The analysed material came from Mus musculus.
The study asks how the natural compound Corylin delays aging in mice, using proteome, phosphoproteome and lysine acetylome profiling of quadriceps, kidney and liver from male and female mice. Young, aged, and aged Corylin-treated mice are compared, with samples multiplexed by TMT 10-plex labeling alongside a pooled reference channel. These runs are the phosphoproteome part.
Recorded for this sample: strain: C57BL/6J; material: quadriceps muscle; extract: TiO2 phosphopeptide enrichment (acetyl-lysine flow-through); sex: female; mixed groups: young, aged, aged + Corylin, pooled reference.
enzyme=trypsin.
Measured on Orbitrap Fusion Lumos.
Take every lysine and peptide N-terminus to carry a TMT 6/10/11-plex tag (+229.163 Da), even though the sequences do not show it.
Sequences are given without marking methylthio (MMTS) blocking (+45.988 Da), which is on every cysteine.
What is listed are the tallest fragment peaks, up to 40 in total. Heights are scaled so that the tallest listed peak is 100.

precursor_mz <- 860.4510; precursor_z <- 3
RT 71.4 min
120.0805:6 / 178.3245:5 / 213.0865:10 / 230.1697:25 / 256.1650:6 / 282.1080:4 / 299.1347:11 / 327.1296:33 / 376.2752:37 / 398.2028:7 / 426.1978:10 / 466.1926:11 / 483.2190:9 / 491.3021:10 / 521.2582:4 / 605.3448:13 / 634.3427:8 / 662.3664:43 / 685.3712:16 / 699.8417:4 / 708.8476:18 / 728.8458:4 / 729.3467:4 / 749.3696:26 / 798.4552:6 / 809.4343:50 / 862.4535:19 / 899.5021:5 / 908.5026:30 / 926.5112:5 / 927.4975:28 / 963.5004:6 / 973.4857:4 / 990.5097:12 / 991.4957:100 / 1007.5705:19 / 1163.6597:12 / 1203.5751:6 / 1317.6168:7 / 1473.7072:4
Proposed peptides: {"GM(ox)SLN(deam)LEPDNVGVVVFGNDK": "99%"}
PTMs: oxidation on M2 and deamidation on N5
Precursor error: -1.7 ppm
Bonds covered: 16 of 19
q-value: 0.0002
Protein match: ATP synthase F(1) complex subunit alpha, mitochondrial (Atp5f1a, Q03265)
Protein positions: 104-123
Measured neutral mass: 2578.331 Da
Assigned peaks:
y1	376.2752
y2	491.3021
y3	605.3448
y4	662.3664
y5	809.4343
y6	908.5026
y7	1007.5705
y9	1163.6597
b3	521.2582
b4	634.3427
b5	749.3696
b6	862.4535
b7	991.4957
b9	1203.5751
b10	1317.6168
b12	1473.7072
b5-CH4SO	685.3712
b6-CH4SO	798.4552
b7-CH4SO	927.4975
b7-H2O	973.4857
a7	963.5004
internal PD	213.0865
internal VGV	256.1650
internal PDN	327.1296
internal PDNV	426.1978
internal PDNVG	483.2190
immonium F	120.0805
whole tag	230.1697